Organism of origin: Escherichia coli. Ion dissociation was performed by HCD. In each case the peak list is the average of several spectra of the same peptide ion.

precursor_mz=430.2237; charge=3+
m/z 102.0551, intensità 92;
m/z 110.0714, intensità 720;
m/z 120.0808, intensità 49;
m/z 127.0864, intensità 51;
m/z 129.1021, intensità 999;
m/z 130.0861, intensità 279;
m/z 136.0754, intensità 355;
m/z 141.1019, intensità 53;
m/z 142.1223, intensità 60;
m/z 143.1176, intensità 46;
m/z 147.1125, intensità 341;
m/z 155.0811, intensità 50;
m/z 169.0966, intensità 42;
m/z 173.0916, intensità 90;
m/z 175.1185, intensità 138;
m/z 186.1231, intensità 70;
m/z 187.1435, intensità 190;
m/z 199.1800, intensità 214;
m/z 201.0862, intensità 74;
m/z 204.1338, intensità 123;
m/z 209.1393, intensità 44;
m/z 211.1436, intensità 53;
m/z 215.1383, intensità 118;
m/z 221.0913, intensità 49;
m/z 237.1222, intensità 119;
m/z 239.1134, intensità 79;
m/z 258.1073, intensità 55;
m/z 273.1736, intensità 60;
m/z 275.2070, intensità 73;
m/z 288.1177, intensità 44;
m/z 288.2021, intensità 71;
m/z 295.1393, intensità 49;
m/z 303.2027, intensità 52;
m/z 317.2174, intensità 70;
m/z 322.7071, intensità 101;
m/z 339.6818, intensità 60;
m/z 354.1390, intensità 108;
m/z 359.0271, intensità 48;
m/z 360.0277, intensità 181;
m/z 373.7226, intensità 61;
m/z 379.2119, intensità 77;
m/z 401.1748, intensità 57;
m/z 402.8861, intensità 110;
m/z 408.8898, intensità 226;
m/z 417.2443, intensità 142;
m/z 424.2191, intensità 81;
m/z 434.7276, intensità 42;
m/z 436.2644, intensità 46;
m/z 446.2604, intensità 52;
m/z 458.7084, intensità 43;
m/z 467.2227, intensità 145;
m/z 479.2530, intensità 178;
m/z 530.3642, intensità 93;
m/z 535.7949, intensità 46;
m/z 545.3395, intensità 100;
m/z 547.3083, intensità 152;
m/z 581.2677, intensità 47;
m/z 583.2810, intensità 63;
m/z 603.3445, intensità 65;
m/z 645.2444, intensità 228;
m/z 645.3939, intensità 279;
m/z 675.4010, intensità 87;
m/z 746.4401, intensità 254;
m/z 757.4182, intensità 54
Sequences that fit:
1) HTDIM[+15.9949]KTEGLK (firm, 98%)
PTMs: oxidation on M5
Molecular formula: C54H93N15O19S
Calculated monoisotopic mass: 1287.6493 Da
Intensity explained: 42%
Cleavages seen: 8 of 10
Taxon: Escherichia coli
Order taken from the database: H1-T2, G9-L10
Interpreted peaks: imm(E) (102.0551); imm(H) (110.0714); y1-H2O+ (129.1021); y1-NH3+ (130.0861); y1+ (147.1125); b2+ (239.1134); internal TEG (288.1177); y3+ (317.2174); b3+ (354.1390); precursor-CH4SO+++ (408.8898); precursor-H2O+++ (424.2191); y4+ (446.2604); b4+ (467.2227); y5+ (547.3083); y6+ (675.4010)